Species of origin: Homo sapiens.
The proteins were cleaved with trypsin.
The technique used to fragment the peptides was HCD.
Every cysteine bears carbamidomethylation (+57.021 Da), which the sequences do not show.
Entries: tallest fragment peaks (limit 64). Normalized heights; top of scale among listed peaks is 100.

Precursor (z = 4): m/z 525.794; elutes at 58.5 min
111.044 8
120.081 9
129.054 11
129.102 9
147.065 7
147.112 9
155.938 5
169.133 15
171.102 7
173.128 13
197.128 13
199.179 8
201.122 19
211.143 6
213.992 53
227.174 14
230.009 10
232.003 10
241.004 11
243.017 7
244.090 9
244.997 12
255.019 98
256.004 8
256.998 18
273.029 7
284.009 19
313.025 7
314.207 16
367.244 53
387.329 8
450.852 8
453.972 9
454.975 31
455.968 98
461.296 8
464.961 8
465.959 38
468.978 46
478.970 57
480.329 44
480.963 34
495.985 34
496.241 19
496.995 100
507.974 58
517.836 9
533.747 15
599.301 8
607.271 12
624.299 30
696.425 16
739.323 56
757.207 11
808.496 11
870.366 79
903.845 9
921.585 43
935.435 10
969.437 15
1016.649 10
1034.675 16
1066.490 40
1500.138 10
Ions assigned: 129.102 -> y1-H2O, 147.112 -> y1, 201.122 -> y2-NH3, 314.207 -> int SLL, 367.244 -> b3, 461.296 -> b8²⁺, 480.329 -> b4, 496.241 -> y4, 517.836 -> b9²⁺, 533.747 -> y9²⁺, 607.271 -> y5-NH3, 624.299 -> y5, 739.323 -> y6, 808.496 -> b7, 870.366 -> y7, 921.585 -> b8, 969.437 -> y8, 1016.649 -> b9-H2O, 1034.675 -> b9, 1066.490 -> y9
Top hit: RPILQSLLLPVMDQDYAK (high, 99%)
Modified residues: none | Molecular formula: C95H158N24O27S | Monoisotopic mass: 2099.1449 Da | Intensity explained: 34% | Bond coverage: 11 of 17 | Protein match: ER membrane protein complex subunit 1 (EMC1, Q8N766) | Protein's organism: Homo sapiens